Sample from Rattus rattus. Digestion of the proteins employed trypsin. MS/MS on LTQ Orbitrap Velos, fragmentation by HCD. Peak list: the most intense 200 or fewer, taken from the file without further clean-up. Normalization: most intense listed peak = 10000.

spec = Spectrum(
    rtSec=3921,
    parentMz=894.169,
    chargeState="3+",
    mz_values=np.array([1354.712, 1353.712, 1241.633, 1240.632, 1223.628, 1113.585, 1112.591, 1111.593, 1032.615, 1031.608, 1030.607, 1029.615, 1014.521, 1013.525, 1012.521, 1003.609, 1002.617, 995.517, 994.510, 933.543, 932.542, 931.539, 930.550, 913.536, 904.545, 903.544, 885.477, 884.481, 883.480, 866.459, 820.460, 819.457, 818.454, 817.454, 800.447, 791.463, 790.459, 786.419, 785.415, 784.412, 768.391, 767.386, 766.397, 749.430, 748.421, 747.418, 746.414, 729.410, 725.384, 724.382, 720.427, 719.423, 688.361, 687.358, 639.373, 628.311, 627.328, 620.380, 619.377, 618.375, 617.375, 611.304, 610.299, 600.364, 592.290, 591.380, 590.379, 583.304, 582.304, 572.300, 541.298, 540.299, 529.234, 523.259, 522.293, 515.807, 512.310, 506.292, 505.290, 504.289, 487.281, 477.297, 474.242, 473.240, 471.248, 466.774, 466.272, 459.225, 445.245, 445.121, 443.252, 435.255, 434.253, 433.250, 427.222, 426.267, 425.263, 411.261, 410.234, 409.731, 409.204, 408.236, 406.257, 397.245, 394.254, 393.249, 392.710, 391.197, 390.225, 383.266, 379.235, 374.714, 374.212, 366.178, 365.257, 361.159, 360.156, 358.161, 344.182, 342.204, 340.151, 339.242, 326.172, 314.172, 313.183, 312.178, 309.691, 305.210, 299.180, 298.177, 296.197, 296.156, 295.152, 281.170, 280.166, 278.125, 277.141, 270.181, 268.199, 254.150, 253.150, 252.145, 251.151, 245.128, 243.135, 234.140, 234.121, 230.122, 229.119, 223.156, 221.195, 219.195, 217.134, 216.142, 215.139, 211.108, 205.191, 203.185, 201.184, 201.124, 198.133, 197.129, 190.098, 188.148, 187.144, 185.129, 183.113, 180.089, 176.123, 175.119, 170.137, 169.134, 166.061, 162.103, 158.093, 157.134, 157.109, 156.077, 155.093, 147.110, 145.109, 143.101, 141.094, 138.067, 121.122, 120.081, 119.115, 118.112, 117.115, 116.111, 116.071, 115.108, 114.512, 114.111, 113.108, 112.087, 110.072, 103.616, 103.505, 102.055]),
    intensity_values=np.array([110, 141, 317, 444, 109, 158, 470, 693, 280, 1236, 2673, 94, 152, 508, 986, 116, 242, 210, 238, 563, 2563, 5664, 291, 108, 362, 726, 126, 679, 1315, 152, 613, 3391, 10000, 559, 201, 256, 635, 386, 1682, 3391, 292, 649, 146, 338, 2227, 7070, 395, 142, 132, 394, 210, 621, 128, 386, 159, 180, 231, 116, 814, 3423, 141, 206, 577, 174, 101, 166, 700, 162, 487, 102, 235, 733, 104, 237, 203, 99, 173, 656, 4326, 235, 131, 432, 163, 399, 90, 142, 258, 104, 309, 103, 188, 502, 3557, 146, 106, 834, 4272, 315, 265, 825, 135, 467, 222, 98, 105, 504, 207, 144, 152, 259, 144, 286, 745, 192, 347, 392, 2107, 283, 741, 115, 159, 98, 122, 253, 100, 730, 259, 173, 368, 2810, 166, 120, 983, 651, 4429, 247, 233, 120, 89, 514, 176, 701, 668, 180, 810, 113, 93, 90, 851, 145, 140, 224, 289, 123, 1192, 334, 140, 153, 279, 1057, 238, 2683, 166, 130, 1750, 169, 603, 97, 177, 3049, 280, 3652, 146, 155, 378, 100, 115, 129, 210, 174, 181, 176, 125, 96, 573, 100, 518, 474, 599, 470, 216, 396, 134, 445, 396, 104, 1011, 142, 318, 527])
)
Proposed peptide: (+304.21)-EALEALVPVTIEVEVPFDLHR
ID confidence: 0.99
Also possible: none in contention
Theoretical neutral mass: 2679.4790 Da; Backbone bonds with an ion: 17 of 20; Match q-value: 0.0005; Protein match: Vigilin (Hdlbp, Q9Z1A6); Protein positions: 965-985; Order taken from the database: P8-T10, F17-D18
Peak assignments:
818.454	b5
747.418	b4
931.539	b6
280.166	int PVT-18
505.290	b2
425.263	y3
169.134	int VP-28
434.253	b1
618.375	b3
784.412	y6
819.457	b5 13C
175.119	y1
298.177	int PVT
197.129	int VP
1030.607	b7
932.542	b6 13C
748.421	b4 13C
360.156	int PFD
187.144	int TI-28
785.415	y6 13C
883.480	y7
1031.608	b7 13C
215.139	int TI
201.124	int VT
110.072	Imm-H
1012.521	y8
295.152	y2-17
229.119	int EV
426.267	y3 13C
619.377	b3 13C
243.135	int LE
344.182	y5^2+
540.299	int PVTIE
312.178	y2
903.544	a6
590.379	a3
1111.593	y9
884.481	y7 13C
251.151	int LH
506.292	b2 13C
281.170	int PVT-18 13C
767.386	y6-17
790.459	a5
719.423	a4
820.460	b5 13C2
183.113	int VT-18
117.115	reporter ion
610.299	int PFDLH
121.122	reporter ion
933.543	b6 13C2
102.055	Imm-E
119.115	reporter ion
1013.525	y8 13C
435.255	b1 13C
118.112	reporter ion
116.111	reporter ion
1112.591	y9 13C
408.236	y3-17
114.111	reporter ion
1240.632	y10
477.297	a2
473.240	int EVPF
115.108	reporter ion
113.108	reporter ion
361.159	int PFD 13C
687.358	y5
786.419	y6 13C2
158.093	y1-17
299.180	int PVT 13C
904.545	a6 13C
749.430	b4 13C2
211.108	int EV-18
1241.633	y10 13C
411.261	int PVTI
768.391	y6-17 13C
217.134	int PF-28
358.161	int EVE
170.137	int VP-28 13C
1032.615	b7 13C2
791.463	a5 13C
314.172	int ALE
1002.617	a7
994.510	y8-18
198.133	int VP 13C
523.259	y4-17
541.298	int PVTIE 13C
406.257	a1
995.517	y8-18 13C
720.427	a4 13C
392.710	y6^2+
611.304	int PFDLH 13C
800.447	b5-18
366.178	int DLH
443.252	int VTIE
245.128	int PF
176.123	y1 13C
600.364	b3-18
305.210	cleaved tag
185.129	int AL
296.197	int VPV
591.380	a3 13C
474.242	int EVPF 13C
639.373	int PVTIEV
340.151	int EVE-18
1113.585	y9 13C2
866.459	y7-17
1014.521	y8 13C2
766.397	y6-18
223.156	int LH-28
729.410	b4-18
1353.712	y11
487.281	b2-18
188.148	int TI-28 13C
688.361	y5 13C
885.477	y7 13C2
216.142	int TI 13C
326.172	int EVP
296.156	int ALE-18
620.380	b3 13C2
1003.609	a7 13C
157.109	y1-18
342.204	int IEV
1354.712	y11 13C
913.536	b6-18
112.087	Imm-R-17
459.225	int VPFD
157.134	int AL-28
313.183	y2 13C
397.245	int VPVT
471.248	int IEVE
230.122	int EV 13C